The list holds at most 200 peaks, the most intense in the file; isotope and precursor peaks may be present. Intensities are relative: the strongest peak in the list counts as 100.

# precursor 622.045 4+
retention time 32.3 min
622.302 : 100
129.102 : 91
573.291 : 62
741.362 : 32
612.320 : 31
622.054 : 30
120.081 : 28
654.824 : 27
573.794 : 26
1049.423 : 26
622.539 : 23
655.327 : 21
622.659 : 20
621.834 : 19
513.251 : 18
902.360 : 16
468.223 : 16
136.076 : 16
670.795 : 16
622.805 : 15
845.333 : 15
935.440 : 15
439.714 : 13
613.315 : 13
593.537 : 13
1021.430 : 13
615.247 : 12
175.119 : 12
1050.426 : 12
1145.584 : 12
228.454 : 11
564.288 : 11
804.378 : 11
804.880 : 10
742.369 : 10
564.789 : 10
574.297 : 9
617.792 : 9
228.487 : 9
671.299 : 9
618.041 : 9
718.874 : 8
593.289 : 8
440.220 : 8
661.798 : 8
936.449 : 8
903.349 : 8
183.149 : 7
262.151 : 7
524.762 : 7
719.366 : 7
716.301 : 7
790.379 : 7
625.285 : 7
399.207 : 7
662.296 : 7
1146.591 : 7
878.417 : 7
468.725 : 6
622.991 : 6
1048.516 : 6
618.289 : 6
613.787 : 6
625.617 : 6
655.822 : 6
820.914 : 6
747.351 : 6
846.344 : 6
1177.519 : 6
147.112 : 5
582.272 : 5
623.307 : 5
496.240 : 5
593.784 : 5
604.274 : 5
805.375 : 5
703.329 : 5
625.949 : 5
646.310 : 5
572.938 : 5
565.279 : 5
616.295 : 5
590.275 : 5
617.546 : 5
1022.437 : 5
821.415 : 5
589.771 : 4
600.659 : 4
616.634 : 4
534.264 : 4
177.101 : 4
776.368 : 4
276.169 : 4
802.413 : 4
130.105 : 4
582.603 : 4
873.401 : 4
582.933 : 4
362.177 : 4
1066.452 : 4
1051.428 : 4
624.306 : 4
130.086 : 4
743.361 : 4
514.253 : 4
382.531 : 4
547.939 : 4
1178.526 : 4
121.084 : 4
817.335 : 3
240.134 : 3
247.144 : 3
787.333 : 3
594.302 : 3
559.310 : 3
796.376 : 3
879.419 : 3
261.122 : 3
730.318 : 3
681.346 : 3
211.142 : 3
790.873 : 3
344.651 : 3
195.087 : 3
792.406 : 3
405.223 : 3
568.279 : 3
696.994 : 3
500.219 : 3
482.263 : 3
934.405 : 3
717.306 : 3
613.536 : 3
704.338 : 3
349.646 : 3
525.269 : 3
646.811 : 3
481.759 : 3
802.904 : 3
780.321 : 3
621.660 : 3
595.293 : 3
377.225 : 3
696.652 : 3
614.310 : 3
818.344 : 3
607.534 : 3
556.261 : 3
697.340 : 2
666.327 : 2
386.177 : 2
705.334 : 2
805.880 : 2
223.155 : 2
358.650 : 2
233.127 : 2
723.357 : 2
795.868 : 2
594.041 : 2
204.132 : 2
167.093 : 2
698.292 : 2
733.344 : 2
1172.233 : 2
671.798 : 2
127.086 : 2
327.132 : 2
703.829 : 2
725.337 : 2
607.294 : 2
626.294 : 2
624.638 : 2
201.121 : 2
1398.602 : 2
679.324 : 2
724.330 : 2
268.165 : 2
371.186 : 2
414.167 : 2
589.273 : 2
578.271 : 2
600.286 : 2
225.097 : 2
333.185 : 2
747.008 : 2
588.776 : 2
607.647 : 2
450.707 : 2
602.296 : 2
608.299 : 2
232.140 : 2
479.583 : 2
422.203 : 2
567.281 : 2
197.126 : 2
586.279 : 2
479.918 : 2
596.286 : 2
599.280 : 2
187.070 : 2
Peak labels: 573.291 -> y10++, 741.362 -> y6, 612.320 -> y5, 120.081 -> F immonium, 654.824 -> y11++, 573.794 -> y10++ 13C, 1049.423 -> b9, 655.327 -> y11++ 13C, 513.251 -> y4, 902.360 -> b8, 468.223 -> y8++, 136.076 -> Y immonium, 670.795 -> b11++, 845.333 -> b7, 935.440 -> y8, 439.714 -> y7++, 593.537 -> y20++++ 13C, 1021.430 -> a9, 615.247 -> b5, 175.119 -> y1, 1050.426 -> b9 13C, 1145.584 -> y10, 564.288 -> y10-H2O++, 804.378 -> b14++, 804.880 -> b14++ 13C, 742.369 -> y6 13C, 564.789 -> y10-H2O++ 13C, 574.297 -> y10++ 13C2, 617.792 -> p-NH3++++, 671.299 -> b11++ 13C, 618.041 -> p-NH3++++ 13C, 718.874 -> y12++, 593.289 -> y20++++, 440.220 -> y7++ 13C, 661.798 -> b11-H2O++, 936.449 -> y8 13C, 183.149 -> internal-PL-CO, 262.151 -> y2, 524.762 -> y9++, 716.301 -> b6, 625.285 -> b16+++, 399.207 -> y3, 662.296 -> b11-H2O++ 13C, 1146.591 -> y10 13C, 878.417 -> y7, 468.725 -> y8++ 13C, 1048.516 -> y9, 618.289 -> p-NH3++++ 13C2, 625.617 -> b16+++ 13C, 820.914 -> y14++, 1177.519 -> b10, 582.272 -> b15+++, 593.784 -> y20++++ 13C2, 805.375 -> b14++ 13C2, 625.949 -> b16+++ 13C2, 646.310 -> y11-NH3++, 617.546 -> p-H2O++++, 1022.437 -> a9 13C, 821.415 -> y14++ 13C, 534.264 -> internal-PLGHE, 276.169 -> internal-FK, 582.603 -> b15+++ 13C, 582.933 -> b15+++ 13C2, 362.177 -> y6-H2O++, 1051.428 -> b9 13C2, 514.253 -> y4 13C, 382.531 -> y10+++, 1178.526 -> b10 13C, 121.084 -> F immonium 13C, 594.302 -> y5-H2O, 796.376 -> b14-NH3++ 13C, 879.419 -> y7 13C, 261.122 -> internal-YP, 211.142 -> internal-PL, 195.087 -> internal-GH, 792.406 -> y13++, 405.223 -> internal-PLGH, 500.219 -> b4, 717.306 -> b6 13C, 349.646 -> b6-H2O++, 525.269 -> y9++ 13C, 646.811 -> y11-NH3++ 13C, 595.293 -> y5-NH3, 386.177 -> b3, 805.880 -> b14++ 13C3, 358.650 -> b6++, 233.127 -> internal-YP-CO, 723.357 -> y6-H2O, 795.868 -> b14-NH3++, 167.093 -> internal-GH-CO, 698.292 -> b6-H2O, 671.798 -> b11++ 13C2, 724.330 -> y6-NH3, 268.165 -> internal-PLG, 371.186 -> y6++, 414.167 -> b7-H2O++, 589.273 -> b10++, 225.097 -> internal-HS, 479.583 -> y12+++, 479.918 -> y12+++ 13C, 187.070 -> internal-EG
Possible identities:
1. DNRNDTEGFKYPLGHEVNHSR (0.99)
Modified residues: none; Elemental formula: C105H157N35O36; Monoisotopic mass: 2484.1530 Da; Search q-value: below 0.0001; Species: Homo sapiens; Measured neutral mass: 2484.151 Da; Residues whose order the peaks leave open: N2-R3

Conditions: Taxonomy: Homo sapiens. Recorded for this sample: strain: HEK-293T; material: nuclear extract; extract: mNeonGreen-Trap immunoprecipitation. Peptides were produced with trypsin as the protease. Setup: Orbitrap Exploris 480, HCD.